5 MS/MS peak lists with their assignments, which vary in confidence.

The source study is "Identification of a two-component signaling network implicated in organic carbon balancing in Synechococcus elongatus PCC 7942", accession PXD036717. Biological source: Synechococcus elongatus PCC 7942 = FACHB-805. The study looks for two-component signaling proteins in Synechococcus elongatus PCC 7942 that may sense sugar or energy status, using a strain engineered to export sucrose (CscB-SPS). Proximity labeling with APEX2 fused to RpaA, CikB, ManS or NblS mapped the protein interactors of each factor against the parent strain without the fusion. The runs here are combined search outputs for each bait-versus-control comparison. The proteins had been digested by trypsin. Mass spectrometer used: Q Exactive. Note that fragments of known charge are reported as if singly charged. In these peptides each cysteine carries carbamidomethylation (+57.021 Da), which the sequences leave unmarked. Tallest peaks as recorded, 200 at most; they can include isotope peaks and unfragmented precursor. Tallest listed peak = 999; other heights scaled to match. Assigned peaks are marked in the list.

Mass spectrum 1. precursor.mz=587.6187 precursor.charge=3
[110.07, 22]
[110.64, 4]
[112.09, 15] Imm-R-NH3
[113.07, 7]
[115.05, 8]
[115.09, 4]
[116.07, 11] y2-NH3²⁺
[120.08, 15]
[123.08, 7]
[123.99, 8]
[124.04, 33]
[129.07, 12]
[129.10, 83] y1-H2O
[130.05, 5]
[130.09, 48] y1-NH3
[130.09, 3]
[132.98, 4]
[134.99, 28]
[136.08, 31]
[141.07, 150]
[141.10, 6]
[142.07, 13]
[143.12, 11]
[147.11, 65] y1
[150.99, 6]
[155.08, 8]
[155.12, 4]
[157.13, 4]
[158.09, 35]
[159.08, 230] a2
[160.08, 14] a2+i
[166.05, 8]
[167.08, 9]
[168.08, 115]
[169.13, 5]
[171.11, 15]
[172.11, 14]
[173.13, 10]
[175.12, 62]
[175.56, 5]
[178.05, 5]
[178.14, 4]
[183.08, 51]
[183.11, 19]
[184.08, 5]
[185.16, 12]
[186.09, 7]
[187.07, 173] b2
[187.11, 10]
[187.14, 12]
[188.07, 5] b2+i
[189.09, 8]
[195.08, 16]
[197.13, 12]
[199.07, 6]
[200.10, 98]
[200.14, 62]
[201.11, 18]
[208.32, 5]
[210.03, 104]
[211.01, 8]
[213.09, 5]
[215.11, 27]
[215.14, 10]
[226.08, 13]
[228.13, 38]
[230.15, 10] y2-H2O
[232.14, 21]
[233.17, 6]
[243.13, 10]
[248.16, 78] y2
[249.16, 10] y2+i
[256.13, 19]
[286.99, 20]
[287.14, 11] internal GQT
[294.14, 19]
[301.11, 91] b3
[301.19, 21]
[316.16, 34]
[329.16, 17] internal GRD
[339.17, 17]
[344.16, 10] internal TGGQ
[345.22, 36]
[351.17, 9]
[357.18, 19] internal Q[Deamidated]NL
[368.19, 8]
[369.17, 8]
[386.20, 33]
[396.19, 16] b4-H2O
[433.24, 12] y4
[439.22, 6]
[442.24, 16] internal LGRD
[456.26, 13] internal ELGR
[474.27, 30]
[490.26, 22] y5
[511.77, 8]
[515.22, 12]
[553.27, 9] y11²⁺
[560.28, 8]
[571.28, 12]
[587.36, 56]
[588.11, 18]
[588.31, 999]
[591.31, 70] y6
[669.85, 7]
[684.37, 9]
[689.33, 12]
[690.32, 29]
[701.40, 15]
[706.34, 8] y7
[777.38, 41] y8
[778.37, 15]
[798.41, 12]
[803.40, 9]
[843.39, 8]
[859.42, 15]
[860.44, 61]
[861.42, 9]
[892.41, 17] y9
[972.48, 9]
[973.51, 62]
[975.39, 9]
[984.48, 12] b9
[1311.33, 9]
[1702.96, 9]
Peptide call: GQ[Deamidated]NLELGRDADTGGQTK
Assignment confidence: fairly confident
Competing matches: GQN[Deamidated]LELGRDADTGGQTK (doubtful)
Positional isomers that this scan does not fully resolve.
PTMs: deamidation on Q2; Chemical formula: C70H117N23O30; Calculated monoisotopic mass: 1759.8337 Da; Intensity explained: 28%

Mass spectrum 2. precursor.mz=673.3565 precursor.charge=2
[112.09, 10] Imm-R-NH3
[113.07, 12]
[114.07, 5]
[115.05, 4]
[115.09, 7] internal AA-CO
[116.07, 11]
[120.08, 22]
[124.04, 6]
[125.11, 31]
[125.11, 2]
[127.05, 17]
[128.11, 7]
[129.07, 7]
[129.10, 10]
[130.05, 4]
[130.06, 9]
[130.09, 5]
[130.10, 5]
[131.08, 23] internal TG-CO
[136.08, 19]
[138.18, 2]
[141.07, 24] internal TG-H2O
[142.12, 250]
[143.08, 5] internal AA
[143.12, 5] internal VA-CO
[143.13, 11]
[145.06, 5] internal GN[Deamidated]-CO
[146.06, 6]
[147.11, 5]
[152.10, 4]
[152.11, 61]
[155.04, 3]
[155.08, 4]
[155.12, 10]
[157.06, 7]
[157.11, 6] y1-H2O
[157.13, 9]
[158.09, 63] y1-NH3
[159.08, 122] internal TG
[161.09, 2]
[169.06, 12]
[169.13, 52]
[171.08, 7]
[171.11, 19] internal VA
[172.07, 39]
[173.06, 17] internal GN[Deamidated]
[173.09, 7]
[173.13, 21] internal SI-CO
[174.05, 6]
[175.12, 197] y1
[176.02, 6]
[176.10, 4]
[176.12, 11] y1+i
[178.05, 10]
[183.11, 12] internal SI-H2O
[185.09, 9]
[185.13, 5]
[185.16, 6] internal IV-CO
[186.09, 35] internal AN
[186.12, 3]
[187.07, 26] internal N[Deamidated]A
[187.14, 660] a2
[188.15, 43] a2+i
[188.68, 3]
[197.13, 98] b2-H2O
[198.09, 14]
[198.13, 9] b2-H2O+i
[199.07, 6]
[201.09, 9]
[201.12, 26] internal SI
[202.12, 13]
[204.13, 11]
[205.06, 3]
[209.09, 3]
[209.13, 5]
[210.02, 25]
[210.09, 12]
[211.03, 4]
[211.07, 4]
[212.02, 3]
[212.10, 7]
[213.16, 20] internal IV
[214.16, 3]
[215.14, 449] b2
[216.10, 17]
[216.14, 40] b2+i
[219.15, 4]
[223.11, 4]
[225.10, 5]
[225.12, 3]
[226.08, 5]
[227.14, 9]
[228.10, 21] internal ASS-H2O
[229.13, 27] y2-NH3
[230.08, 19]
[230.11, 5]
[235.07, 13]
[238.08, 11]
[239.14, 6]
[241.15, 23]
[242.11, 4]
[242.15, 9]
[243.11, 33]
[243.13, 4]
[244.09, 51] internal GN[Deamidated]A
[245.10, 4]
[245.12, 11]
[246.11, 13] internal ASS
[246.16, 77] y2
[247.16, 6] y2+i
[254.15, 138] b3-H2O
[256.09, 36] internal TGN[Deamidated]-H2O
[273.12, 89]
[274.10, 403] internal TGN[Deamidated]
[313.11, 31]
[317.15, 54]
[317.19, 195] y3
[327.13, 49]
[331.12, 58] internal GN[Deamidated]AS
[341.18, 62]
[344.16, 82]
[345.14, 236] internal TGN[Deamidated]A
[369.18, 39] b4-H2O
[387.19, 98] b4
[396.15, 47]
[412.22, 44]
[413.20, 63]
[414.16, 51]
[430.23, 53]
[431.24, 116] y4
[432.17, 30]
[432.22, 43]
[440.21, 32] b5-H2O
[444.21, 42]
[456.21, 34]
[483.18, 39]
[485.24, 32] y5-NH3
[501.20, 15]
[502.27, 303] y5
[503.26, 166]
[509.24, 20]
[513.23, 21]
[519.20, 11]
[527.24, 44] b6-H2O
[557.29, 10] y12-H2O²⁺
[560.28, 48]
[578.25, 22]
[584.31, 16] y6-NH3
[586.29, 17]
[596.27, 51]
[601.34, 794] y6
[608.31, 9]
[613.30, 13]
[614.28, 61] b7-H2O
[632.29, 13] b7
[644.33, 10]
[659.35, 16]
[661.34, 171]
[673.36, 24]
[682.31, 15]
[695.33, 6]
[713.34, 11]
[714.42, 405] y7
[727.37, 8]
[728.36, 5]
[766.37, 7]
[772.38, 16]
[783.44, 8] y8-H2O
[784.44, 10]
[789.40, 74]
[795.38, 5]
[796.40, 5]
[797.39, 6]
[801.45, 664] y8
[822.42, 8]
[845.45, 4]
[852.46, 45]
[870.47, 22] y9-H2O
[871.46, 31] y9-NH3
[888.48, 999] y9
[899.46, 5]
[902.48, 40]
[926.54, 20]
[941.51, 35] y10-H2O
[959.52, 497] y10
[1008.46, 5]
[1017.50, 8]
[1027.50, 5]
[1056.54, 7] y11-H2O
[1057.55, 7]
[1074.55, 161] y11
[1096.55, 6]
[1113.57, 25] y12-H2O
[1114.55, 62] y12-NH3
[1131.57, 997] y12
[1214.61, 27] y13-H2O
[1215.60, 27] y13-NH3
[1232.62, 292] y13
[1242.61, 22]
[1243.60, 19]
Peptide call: ITGN[Deamidated]ASSIVANAAR
Assignment confidence: confident
PTMs: deamidation on N4; Chemical formula: C55H96N18O21; Calculated monoisotopic mass: 1344.6997 Da; Intensity explained: 76%

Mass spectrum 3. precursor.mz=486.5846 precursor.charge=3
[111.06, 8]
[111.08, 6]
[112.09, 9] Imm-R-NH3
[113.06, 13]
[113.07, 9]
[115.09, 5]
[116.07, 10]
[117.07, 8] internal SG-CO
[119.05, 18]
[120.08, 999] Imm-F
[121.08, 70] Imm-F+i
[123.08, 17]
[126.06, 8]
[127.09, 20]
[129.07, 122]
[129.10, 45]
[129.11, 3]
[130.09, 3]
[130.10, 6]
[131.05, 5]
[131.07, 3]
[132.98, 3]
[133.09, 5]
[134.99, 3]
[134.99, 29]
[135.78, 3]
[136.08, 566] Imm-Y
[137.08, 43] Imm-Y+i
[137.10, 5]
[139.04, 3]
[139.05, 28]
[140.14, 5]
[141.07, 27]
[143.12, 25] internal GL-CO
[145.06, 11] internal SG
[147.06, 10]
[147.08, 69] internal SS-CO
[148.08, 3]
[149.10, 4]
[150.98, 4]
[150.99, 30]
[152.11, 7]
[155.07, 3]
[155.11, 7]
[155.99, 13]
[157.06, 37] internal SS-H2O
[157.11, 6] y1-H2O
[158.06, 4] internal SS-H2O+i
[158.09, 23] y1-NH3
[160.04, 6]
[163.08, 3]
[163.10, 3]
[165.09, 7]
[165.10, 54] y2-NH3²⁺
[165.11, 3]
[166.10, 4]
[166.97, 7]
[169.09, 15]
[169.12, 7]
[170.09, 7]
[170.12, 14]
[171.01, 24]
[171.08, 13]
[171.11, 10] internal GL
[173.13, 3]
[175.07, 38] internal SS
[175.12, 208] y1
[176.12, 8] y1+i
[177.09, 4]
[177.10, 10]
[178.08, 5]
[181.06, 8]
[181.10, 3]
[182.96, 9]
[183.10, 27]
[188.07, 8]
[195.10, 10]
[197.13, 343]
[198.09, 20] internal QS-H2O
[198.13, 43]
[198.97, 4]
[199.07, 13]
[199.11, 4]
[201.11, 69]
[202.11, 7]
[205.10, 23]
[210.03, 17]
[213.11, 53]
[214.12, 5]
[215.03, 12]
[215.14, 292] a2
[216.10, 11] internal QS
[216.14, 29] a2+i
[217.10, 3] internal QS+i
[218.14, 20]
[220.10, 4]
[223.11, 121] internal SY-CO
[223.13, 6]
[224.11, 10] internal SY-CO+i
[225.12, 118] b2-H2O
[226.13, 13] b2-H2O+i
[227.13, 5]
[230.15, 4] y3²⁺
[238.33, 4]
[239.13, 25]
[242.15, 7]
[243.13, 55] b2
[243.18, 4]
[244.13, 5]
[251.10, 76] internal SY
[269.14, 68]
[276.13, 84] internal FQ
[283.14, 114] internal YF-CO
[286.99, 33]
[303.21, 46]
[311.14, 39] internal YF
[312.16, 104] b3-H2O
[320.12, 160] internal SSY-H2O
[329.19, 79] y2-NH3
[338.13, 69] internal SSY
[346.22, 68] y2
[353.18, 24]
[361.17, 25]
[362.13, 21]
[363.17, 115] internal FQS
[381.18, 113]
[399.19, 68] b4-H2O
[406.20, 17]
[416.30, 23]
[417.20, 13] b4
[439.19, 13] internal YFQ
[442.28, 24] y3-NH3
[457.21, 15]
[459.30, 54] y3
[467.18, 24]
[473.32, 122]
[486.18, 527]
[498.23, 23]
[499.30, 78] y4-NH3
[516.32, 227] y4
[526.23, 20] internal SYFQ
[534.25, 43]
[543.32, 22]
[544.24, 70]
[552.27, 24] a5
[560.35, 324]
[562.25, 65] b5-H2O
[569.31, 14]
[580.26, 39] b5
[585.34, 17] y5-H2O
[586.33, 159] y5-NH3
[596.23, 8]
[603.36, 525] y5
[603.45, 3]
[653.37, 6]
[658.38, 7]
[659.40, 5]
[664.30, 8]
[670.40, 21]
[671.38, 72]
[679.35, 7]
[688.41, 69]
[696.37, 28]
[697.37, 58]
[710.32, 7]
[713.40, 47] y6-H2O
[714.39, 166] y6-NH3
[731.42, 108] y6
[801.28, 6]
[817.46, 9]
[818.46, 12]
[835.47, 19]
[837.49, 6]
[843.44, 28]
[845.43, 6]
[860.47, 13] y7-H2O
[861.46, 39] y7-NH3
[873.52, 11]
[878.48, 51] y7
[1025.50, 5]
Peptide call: ELSSYFQSGLK[Carbamyl]R
Assignment confidence: fairly confident
PTMs: carbamylation on K11; Chemical formula: C64H100N18O21; Calculated monoisotopic mass: 1456.7310 Da; Intensity explained: 62%

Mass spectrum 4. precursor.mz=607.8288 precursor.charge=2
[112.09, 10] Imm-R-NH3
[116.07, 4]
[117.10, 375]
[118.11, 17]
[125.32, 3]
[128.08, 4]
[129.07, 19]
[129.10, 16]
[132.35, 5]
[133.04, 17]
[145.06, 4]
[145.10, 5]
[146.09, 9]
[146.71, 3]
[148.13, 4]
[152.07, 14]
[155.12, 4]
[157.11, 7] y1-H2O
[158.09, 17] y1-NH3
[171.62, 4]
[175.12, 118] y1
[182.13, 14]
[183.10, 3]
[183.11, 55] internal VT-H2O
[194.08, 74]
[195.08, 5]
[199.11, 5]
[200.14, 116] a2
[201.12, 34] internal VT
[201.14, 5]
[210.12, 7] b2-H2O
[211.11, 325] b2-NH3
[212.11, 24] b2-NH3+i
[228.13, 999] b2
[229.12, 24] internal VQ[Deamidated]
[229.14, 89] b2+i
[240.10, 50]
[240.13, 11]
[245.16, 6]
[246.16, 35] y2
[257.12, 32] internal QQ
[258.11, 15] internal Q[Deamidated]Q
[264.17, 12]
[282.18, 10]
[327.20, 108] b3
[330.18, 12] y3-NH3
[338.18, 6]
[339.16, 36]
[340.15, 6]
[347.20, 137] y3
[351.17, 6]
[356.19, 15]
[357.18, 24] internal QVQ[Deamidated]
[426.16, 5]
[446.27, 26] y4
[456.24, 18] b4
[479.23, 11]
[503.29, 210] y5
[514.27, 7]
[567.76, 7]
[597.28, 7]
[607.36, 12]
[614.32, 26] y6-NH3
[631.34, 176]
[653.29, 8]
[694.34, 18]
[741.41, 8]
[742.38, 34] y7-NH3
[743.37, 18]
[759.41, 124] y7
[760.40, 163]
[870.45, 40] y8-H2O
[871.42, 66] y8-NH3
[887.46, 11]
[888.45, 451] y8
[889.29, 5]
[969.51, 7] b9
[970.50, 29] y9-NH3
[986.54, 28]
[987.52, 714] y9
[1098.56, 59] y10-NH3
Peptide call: VQVQ[Deamidated]QQGVTAR
Assignment confidence: leaning
Competing matches: VQVQQ[Deamidated]QGVTAR (doubtful)
Positional isomers that this scan does not fully resolve.

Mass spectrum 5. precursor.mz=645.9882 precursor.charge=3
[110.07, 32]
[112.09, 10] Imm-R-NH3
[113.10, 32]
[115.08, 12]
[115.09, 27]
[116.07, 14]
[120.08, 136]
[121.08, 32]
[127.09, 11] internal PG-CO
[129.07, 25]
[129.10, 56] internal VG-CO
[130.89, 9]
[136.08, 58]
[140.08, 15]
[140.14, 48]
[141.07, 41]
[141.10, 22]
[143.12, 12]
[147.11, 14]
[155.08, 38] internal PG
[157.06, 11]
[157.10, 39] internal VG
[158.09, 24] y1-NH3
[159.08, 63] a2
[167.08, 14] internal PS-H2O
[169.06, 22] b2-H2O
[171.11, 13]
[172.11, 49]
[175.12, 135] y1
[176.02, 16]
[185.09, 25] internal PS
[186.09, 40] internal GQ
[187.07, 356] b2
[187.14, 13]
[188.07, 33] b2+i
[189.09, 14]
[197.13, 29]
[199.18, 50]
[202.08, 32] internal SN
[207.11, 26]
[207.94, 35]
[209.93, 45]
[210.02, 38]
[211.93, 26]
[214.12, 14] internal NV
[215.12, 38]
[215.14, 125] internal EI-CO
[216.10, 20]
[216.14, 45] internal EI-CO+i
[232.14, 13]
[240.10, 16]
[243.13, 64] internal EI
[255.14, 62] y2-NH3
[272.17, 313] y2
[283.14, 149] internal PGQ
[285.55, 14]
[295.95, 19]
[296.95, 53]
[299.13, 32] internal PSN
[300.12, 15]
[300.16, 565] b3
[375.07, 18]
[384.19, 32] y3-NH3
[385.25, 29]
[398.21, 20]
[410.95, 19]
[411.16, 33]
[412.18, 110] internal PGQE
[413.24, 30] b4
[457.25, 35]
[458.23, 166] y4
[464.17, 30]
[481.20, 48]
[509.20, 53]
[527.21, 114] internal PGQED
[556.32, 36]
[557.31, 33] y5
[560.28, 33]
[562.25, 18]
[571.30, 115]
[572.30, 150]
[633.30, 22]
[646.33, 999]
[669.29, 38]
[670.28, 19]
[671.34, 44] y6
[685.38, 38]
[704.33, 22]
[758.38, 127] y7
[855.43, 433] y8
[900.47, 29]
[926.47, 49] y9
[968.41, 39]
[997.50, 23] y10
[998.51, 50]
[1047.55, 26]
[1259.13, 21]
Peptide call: GEIIPGQEDAAPSNVGQ[Deamidated]PR
Assignment confidence: fairly confident
Competing matches: GEIIPGQEDAAPSN[Deamidated]VGQPR (doubtful)
Positional isomers that this scan does not fully resolve.
PTMs: deamidation on Q17; Chemical formula: C81H130N24O31; Calculated monoisotopic mass: 1934.9334 Da; Intensity explained: 53%